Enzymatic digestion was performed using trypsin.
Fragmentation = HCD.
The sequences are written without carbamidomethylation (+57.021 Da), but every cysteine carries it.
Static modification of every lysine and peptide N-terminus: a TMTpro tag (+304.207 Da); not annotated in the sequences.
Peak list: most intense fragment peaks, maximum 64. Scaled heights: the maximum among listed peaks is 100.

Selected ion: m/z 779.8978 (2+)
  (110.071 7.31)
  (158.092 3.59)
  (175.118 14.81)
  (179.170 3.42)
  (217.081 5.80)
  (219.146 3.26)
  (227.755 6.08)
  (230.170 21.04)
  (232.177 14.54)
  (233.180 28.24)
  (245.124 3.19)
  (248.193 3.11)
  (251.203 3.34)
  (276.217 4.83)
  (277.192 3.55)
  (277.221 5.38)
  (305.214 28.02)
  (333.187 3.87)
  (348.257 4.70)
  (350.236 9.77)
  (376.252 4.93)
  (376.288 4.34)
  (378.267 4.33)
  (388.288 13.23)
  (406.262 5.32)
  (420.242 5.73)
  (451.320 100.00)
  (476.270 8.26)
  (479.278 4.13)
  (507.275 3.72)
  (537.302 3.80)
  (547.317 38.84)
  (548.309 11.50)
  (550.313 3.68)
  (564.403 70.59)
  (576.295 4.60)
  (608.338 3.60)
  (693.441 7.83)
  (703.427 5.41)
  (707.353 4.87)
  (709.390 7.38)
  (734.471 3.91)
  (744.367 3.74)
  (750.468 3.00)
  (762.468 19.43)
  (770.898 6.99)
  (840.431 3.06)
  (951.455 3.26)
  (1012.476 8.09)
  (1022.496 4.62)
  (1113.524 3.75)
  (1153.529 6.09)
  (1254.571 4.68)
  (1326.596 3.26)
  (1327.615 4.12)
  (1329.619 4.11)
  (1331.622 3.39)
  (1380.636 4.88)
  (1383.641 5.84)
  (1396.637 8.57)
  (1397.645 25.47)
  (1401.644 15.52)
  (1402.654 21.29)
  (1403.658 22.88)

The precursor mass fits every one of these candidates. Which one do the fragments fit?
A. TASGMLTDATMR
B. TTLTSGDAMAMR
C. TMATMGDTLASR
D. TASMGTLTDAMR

Candidate C: TMATMGDTLASR. Matching b and y ions: 3 for A, 3 for B, 13 for C and 3 for D.

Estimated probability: 99%
Explained peaks: y5 at 547.317; tag ion at 305.214; y1 at 175.118; b7 at 1012.476; b4 at 709.390; precursor-18(2+) at 770.898; y11 at 1153.529; b1 at 406.262; y10 at 1022.496; a1 at 378.267; y3 at 333.187; b2 at 537.302; b8 at 1113.524; b3 at 608.338; y1-17 at 158.092; y9 at 951.455; y2-17 at 245.124; b5 at 840.431